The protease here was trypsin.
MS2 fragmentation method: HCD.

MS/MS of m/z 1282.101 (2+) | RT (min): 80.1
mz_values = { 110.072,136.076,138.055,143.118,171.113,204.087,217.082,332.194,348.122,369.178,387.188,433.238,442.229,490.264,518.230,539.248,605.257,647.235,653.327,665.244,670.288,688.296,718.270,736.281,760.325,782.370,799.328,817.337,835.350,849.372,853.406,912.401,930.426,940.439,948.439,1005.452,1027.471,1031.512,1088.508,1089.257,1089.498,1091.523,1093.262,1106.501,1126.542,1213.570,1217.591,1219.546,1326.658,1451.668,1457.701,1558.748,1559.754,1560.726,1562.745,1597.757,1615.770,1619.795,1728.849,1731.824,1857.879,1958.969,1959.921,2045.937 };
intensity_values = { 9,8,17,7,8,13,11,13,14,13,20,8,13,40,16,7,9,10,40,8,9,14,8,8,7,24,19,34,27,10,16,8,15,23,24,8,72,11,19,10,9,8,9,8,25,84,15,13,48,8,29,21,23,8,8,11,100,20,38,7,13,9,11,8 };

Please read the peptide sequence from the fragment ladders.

The precursor is at m/z 1282.101, its charge is 2+, and its neutral mass is 2562.187 Da.

The y-ion series, read from the C-terminus, with a start of 19.018 (water plus a proton):
y? 332.194: +313.176 = a gap (residues unknown)
y? 433.238: +101.044 = T
y? 490.264: +57.026 = G
y? 653.327: +163.063 = Y
y? 782.370: +129.043 = E
y? 853.406: +71.036 = A
y? 940.439: +87.033 = S
y? 1027.471: +87.032 = S
y? 1126.542: +99.071 = V
y? 1213.570: +87.028 = S
y? 1326.658: +113.088 = L/I
y? 1457.701: +131.043 = M
y? 1558.748: +101.047 = T
y? 1615.770: +57.022 = G
y? 1728.849: +113.079 = L/I
y? 1857.879: +129.030 = E
From the last y ion to the intact peptide (MH+): 705.32 = a gap (residues unknown)

b series from the N-terminal end, starting value H+ (1.007):
b2 171.113: +170.106 = a gap that may be A + V, or G + L/I (this step gives no order)
b4 387.188: +216.075 = a gap that may be D + T, or E + S (this step gives no order)
b5 518.230: +131.042 = M
b6 605.257: +87.027 = S
b8 835.350: +230.093 = a gap that may be E + T, or M + V (this step gives no order)
b9 948.439: +113.089 = L/I
b10 1005.452: +57.013 = G
b11 1106.501: +101.049 = T

Between the cleavages of b 605.257 and y 1857.879, by the precursor mass: 101.07 = T

Partial sequence: {170.106}{216.075}MSTELGTMLSVSSAEYGT{313.176}. I and L are not distinguished.

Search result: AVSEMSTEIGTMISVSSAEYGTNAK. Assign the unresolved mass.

170.106 = AV (calculated 170.106)
216.075 = SE (calculated 216.075)
313.176 = NAK (calculated 313.175)
The peptide's calculated mass is 2562.183 Da.

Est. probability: 0.99
Peaks accounted for:
- y3, 332.194
- y4, 433.238
- y5, 490.264
- y6, 653.327
- y7, 782.370
- y8, 853.406
- y9, 940.439
- y10, 1027.471
- y11, 1126.542
- y12, 1213.570
- y13, 1326.658
- y14, 1457.701
- y15, 1558.748
- y16, 1615.770
- y17, 1728.849
- y18, 1857.879
- y19, 1958.969
- b2, 171.113
- b4, 387.188
- b5, 518.230
- b6, 605.257
- b8, 835.350
- b9, 948.439
- b10, 1005.452
- b11, 1106.501
- y16-H2O, 1597.757
- b4-H2O, 369.178
- b7-H2O, 688.296
- b8-H2O, 817.337
- b9-H2O, 930.426
- b11-H2O, 1088.508
- b12-H2O, 1219.546
- a2, 143.118
- int(SE), 217.082
- int(SEM), 348.122
- imm. Y, 136.076
- y15 iso1, 1559.754